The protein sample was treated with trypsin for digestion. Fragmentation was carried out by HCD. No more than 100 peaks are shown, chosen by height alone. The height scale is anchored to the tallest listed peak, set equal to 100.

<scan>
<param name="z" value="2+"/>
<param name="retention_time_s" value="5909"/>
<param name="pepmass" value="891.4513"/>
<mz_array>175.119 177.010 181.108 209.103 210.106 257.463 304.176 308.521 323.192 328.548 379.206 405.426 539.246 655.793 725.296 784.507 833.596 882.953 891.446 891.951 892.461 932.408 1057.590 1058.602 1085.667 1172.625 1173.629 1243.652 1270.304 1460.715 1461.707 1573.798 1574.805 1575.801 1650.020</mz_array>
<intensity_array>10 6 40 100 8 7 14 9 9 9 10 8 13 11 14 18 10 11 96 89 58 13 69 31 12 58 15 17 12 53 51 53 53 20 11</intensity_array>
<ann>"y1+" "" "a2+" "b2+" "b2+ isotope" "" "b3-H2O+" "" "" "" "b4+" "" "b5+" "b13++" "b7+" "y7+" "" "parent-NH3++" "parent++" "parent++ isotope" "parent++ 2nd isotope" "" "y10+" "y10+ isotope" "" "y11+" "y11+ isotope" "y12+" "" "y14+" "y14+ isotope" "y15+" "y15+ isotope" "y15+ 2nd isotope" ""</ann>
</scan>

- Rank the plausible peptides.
  HAIGC(cam)AN(deam)GTDAIQIALR, secure

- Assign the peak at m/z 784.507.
  Ion y7+ is the peak at m/z 784.507: the last 7 residues (AIQIALR), charge 1+.

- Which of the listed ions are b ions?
  b2, b4, b5, b7 and b13.

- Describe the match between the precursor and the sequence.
  -0.5 ppm, based on a calculated m/z of 891.4518.